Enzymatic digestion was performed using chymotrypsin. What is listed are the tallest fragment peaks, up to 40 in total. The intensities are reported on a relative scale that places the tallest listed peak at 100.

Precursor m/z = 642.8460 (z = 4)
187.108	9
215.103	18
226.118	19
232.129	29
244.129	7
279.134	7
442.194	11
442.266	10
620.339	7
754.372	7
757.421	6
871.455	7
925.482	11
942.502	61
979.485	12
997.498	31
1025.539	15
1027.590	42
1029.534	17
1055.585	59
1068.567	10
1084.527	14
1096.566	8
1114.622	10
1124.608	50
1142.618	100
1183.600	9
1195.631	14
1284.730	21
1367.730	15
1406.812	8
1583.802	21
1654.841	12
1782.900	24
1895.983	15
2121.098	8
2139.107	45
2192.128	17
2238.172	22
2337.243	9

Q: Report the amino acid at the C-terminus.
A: Asparagine (N).

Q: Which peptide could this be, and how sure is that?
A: KTIREEGQISPQTDAQLKDVVVN - 0.99

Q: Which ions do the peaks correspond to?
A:
mz,ion
215.103,y2-17
226.118,internal PQ
232.129,y2
244.129,internal KD
442.194,internal PQTD
442.266,internal KDVV
620.339,b11^2
757.421,b6
925.482,b8-17
942.502,b8
1027.590,a9
1055.585,b9
1114.622,a10
1124.608,b10-18
1142.618,b10
1367.730,b12
1583.802,b14
1654.841,b15
1782.900,b16
1895.983,b17
2121.098,b19-18
2139.107,b19
2238.172,b20
2337.243,b21

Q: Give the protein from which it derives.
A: ATP synthase subunit alpha, mitochondrial (atp-1, Q9XXK1), residues 509 to 531.

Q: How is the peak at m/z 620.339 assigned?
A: m/z 620.339 is b11^2: the first 11 residues (KTIREEGQISP), charge 2+.

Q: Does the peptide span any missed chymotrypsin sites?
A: Total missed: 1 (after L17).

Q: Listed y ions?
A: y2.